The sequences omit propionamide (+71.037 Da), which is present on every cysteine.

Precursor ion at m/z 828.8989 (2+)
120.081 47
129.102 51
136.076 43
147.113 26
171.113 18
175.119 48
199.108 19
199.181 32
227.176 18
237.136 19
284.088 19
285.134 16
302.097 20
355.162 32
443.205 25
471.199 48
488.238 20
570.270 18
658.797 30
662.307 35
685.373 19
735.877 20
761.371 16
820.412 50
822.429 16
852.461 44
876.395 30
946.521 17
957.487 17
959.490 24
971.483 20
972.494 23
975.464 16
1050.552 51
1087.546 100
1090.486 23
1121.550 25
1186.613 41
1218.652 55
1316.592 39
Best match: ADFHVGAHVNTFWR
How sure: 90%
Modified residues: none; Molecular formula: C77H105N23O19; Calculated mass: 1655.7957 Da; Cleavages seen: 6 of 13; Source protein: Cleavage and polyadenylation specificity factor subunit 1 (CPSF1, Q10570); Position in protein: 1300-1313; Organism: Homo sapiens; Measured neutral mass: 1655.783 Da
Fragment ions: 175.119 (y(1)); 822.429 (y(6)); 959.490 (y(7)); 1087.546 (y(9)); 1186.613 (y(10)); 735.877 (y(12)++); 471.199 (b(4)); 570.270 (b(5)); 443.205 (a(4)); 120.081 (Imm-F)

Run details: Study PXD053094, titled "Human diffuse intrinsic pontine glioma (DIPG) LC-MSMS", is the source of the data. Species sampled: Homo sapiens. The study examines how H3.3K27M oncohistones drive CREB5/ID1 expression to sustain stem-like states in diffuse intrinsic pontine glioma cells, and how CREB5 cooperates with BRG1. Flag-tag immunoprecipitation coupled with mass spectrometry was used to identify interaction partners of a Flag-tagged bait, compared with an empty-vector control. The peptides come from proteins digested with trypsin. Run on Q Exactive HF, fragmented with HCD.